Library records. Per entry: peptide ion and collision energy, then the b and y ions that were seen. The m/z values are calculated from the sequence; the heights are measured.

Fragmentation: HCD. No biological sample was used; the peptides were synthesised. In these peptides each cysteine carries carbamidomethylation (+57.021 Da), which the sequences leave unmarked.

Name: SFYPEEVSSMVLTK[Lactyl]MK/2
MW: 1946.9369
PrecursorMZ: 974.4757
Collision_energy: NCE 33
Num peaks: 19
147.113 14 y1
235.108 63 b2
278.153 20 y2
398.171 6 b3
478.269 42 y3
495.224 2 b4
579.317 56 y4
692.401 46 y5
775.894 13 y13^2+
791.470 33 y6
852.377 4 b7
857.426 7 y14^2+
922.510 19 y7
1009.542 34 y8
1096.574 100 y9
1195.642 45 y10
1324.685 33 y11
1453.728 21 y12
1550.780 43 y13

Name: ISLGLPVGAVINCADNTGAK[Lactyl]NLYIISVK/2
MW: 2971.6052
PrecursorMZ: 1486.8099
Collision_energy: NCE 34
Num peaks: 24
147.113 32 y1
201.123 30 b2
246.181 20 y2
314.207 9 b3
333.213 81 y3
371.229 100 b4
446.297 66 y4
484.313 18 b5
559.381 48 y5
581.366 6 b6
680.434 8 b7
722.445 38 y6
808.493 11 b9
835.529 18 y7
907.561 11 b10
949.572 25 y8
1020.645 5 b11
1149.688 21 y9
1220.725 9 y10
1277.746 25 y11
1378.794 16 y12
1492.837 14 y13
1607.864 12 y14
1678.901 9 y15

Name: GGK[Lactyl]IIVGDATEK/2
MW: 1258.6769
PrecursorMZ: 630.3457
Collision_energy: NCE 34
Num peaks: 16
115.050 2 b2
147.113 11 y1
276.155 2 y2
315.166 100 b3
360.182 2 y7^2+
377.203 8 y3
428.250 18 b4
448.240 11 y4
541.334 4 b5
557.293 1 b11^2+
563.267 4 y5
620.289 30 y6
640.403 1 b6
719.357 40 y7
832.441 59 y8
945.525 27 y9

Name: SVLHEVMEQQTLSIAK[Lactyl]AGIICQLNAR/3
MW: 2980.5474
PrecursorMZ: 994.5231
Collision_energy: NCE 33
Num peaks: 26
175.119 100 y1
187.108 8 b2
246.156 33 y2
360.199 44 y3
437.251 29 b4
463.226 12 b8^2+
473.283 34 y4
527.255 10 b9^2+
566.293 59 b5
591.285 17 b10^2+
601.342 42 y5
641.808 42 b11^2+
665.362 100 b6
693.880 100 y12^2+
741.867 12 b13^2+
796.402 74 b7
798.409 8 b14^2+
925.445 86 b8
1044.562 53 y9
1053.503 70 b9
1181.562 58 b10
1282.610 31 b11
1395.694 32 b12
1482.726 23 b13
1595.810 12 b14
1666.847 25 b15